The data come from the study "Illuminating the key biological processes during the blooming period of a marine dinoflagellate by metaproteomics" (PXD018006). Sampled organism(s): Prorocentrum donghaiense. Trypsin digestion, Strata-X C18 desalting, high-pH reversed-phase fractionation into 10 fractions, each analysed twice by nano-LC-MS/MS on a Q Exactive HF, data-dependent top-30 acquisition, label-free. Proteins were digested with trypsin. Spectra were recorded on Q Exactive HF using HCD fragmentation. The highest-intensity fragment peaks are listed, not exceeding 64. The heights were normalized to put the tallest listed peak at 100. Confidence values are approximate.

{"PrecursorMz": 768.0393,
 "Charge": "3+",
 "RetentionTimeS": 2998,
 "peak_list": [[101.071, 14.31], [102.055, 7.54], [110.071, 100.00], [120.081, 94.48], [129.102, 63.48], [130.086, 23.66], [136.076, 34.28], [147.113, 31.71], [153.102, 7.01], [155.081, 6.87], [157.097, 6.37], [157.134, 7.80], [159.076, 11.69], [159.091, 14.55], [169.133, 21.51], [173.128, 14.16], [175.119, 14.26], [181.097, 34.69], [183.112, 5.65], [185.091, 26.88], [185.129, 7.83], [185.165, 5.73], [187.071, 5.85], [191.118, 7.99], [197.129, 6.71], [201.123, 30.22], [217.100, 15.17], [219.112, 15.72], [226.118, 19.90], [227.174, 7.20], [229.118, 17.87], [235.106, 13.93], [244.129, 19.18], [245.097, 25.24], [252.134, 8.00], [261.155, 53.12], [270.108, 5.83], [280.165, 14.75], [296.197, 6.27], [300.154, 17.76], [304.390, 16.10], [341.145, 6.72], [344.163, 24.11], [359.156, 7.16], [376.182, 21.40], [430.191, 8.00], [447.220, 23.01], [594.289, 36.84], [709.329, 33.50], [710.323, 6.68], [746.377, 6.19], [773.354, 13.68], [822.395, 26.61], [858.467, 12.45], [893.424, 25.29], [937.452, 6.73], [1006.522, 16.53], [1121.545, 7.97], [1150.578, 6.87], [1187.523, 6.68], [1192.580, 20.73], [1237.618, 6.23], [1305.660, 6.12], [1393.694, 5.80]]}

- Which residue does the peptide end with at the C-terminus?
  The residue is lysine (K).

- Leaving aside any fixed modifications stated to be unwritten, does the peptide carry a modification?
  Yes, record oxidation on M1.

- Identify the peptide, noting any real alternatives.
  M(+15.99)PVESNVHSIADLALDFADNK
Conf.: 99%

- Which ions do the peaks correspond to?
  147.11 -> y1 +K, 261.16 -> y2 +N, 376.18 -> y3 +D, 447.22 -> y4 +A, 594.29 -> y5 +F, 709.33 -> y6 +D, 822.40 -> y7 +L, 893.42 -> y8 +A, 1006.52 -> y9 +L, 1121.55 -> y10 +D, 1192.58 -> y11 +A, 1305.66 -> y12 +I, 245.10 -> b2 +M(+15.99)P, 344.16 -> b3 +V, 773.35 -> b7, 129.10 -> y1-H2O, 130.09 -> y1-NH3, 244.13 -> y2-NH3, 359.16 -> y3-NH3, 430.19 -> y4-NH3, 181.10 -> b2-CH4SO, 280.17 -> b3-CH4SO, 217.10 -> a2, 157.13 -> int(IA-CO), 159.08 -> int(AD-CO), 169.13 -> int(PV-CO), 173.13 -> int(SI-CO), 183.11 -> int(SI-H2O), 185.13 -> int(IA), 187.07 -> int(AD), 191.12 -> int(FA-CO), 197.13 -> int(PV), 201.12 -> int(SI), 219.11 -> int(FA), 229.12 -> int(VE), 300.15 -> int(IAD), 102.06 -> imm. E, 110.07 -> imm. H, 120.08 -> imm. F

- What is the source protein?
  Proteasome alpha-type subunits domain-containing protein (PCOR1329_LOCUS19289, A0ABN9RCJ1, Prorocentrum cordatum), residues 186 to 206.

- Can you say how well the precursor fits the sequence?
  With a calculated m/z of 768.0388, the error comes to +0.6 ppm.

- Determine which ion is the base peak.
  The m/z 110.071 peak is imm. H, meaning the immonium ion of histidine.

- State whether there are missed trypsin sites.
  No missed cleavages.